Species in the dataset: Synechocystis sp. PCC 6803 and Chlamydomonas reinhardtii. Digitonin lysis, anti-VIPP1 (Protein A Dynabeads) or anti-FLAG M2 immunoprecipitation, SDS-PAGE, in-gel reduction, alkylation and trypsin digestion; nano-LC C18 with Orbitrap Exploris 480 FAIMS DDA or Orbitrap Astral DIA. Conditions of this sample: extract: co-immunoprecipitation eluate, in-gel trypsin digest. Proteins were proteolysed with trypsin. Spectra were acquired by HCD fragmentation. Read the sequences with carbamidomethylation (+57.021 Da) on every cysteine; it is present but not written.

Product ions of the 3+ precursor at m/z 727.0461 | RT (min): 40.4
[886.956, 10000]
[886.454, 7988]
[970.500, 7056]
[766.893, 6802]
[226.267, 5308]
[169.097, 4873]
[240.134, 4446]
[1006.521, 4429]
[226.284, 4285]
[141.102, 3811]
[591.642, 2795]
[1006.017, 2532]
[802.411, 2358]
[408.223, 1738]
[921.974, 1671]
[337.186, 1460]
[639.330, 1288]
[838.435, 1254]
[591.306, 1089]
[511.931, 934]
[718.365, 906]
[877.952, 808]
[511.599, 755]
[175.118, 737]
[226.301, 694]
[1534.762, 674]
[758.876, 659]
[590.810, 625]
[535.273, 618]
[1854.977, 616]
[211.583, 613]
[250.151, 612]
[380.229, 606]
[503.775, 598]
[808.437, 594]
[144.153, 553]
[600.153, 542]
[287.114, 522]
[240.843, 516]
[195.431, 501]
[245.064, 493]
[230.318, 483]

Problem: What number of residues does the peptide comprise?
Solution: It contains 23 residues.

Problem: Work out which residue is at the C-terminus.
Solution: It is arginine (R).

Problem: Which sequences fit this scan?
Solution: APAPAPAAPTGPSSPTPGPRPER
P(correct): 0.99
Close rivals: none close

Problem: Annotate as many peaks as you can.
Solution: 141.102 is a2, 169.097 is b2, 175.118 is y1, 240.134 is b3, 337.186 is b4, 380.229 is a5, 408.223 is b5, 503.775 is y9^2+, 590.810 is y11^2+, 639.330 is y12^2+, 718.365 is y14^2+, 766.893 is y15^2+, 802.411 is y16^2+, 808.437 is y7, 886.454 is y18^2+, 886.956 is y18^2+ iso1, 921.974 is y19^2+, 970.500 is y20^2+, 1006.017 is y21^2+, 1006.521 is y21^2+ iso1

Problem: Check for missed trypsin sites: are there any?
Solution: No missed cleavages.

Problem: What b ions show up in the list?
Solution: b2, b3, b4 and b5.

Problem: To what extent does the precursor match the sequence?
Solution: The theoretical value, m/z 727.0467, yields a relative error of -0.8 ppm.